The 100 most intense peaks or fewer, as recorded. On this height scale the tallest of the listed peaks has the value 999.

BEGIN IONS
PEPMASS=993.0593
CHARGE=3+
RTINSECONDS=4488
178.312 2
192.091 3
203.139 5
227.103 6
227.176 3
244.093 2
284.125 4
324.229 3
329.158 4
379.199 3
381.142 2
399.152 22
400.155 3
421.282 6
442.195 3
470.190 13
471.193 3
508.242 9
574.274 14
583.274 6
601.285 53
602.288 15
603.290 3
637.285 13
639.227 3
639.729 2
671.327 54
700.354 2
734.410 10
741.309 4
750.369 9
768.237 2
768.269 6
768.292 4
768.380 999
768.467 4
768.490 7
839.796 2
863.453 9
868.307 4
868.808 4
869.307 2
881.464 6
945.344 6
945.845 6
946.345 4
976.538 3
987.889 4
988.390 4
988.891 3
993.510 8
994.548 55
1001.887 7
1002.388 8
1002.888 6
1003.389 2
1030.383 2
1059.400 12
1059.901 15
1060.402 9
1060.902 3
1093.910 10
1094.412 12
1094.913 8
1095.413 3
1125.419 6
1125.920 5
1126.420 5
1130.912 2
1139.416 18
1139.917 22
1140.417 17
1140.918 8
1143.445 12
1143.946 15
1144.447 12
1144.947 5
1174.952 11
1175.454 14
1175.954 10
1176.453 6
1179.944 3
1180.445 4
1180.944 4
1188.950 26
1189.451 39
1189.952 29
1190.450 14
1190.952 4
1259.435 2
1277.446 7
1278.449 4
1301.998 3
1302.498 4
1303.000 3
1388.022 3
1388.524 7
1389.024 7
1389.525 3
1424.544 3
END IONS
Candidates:
#1 RGDGW[Dioxidation]HC[Carbamidomethyl]EC[Carbamidomethyl]SPGSC[Carbamidomethyl]GPGLDC[Carbamidomethyl]VPEGDAL - 0.30
What each peak is: y2 203.139 | b3 329.158 | y6-H2O 583.274 | y6 601.285 | y6 isotope 602.288 | y6 2nd isotope 603.290 | b10 2+ 639.227 | b10 2+ isotope 639.729 | y7 700.354 | b6 741.309 | b14 2+ 839.796 | b15 2+ 868.307 | b15 2+ isotope 868.808 | b15 2+ 2nd isotope 869.307 | b17 2+ 945.344 | b17 2+ isotope 945.845 | b17 2+ 2nd isotope 946.345 | b18 2+ 1001.887 | a8 1002.388 | a8 isotope 1003.389 | b8 1030.383 | b19 2+ 1059.400 | b19 2+ isotope 1059.901 | b19 2+ 2nd isotope 1060.402 | b19 2+ 3rd isotope 1060.902 | b20-NH3 2+ 1130.912 | b20 2+ 1139.416 | b20 2+ isotope 1139.917 | b20 2+ 2nd isotope 1140.417 | b20 2+ 3rd isotope 1140.918 | b21-H2O 2+ 1179.944 | b21-H2O 2+ isotope 1180.445 | b21-H2O 2+ 2nd isotope 1180.944 | b21 2+ 1188.950 | b21 2+ isotope 1189.451 | b21 2+ 2nd isotope 1189.952 | b21 2+ 3rd isotope 1190.450 | b10-H2O 1259.435 | b10 1277.446 | b10 isotope 1278.449 | b23 2+ 1301.998 | b23 2+ isotope 1302.498 | b23 2+ 2nd isotope 1303.000 | b25 2+ 1388.022 | b25 2+ isotope 1388.524 | b25 2+ 2nd isotope 1389.024 | b25 2+ 3rd isotope 1389.525

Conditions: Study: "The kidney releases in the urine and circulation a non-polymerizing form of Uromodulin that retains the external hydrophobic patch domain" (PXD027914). The sample was sourced from Homo sapiens. Immunoprecipitation with anti-THP+EHP antibody; urea denaturation, TCEP reduction, chloroacetamide alkylation, PNGase F deglycosylation, trypsin/LysC or chymotrypsin digestion, C18 cleanup; Orbitrap Fusion Lumos (CID or EThcD) or Exploris 480 with FAIMS. Sample details: method: Orbitrap Fusion Lumos, chymotrypsin digest, EThcD. For digestion, chymotrypsin was used. The fragmentation method was HCD.